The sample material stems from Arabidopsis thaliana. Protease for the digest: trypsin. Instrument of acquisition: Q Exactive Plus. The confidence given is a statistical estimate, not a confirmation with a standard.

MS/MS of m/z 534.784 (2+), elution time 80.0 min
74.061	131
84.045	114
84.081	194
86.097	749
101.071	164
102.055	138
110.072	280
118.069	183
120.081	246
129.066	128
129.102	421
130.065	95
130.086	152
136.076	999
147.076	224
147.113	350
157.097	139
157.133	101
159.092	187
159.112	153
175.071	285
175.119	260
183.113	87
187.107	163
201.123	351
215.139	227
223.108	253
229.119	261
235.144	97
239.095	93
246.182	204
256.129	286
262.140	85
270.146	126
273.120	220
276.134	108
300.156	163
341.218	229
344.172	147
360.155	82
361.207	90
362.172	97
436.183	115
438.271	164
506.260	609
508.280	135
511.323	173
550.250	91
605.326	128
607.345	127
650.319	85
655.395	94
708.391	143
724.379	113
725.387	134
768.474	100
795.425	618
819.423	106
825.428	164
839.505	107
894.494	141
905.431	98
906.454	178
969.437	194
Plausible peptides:
  SSVSTVFDVK 99%
Modifications: none
Calculated mass: 1067.5499 Da
Explained intensity: 30%
Measured neutral mass: 1067.553 Da
Order not fixed by the main ion series: none
Fragment annotation: 795.43 [y7+]; 129.10 [y1-H2O+]; 147.11 [y1+]; 256.13 [b3-H2O+]; 175.07 [b2+]; 120.08 [immonium F]; 147.08 [a2+]; 246.18 [y2+]; 84.08 [immonium K-NH3]; 130.09 [y1-NH3+]; 708.39 [y6+]; 894.49 [y8+]; 508.28 [y4+]; 74.06 [immonium T]; 607.35 [y5+]; 362.17 [internal-VFD]; 361.21 [y3+]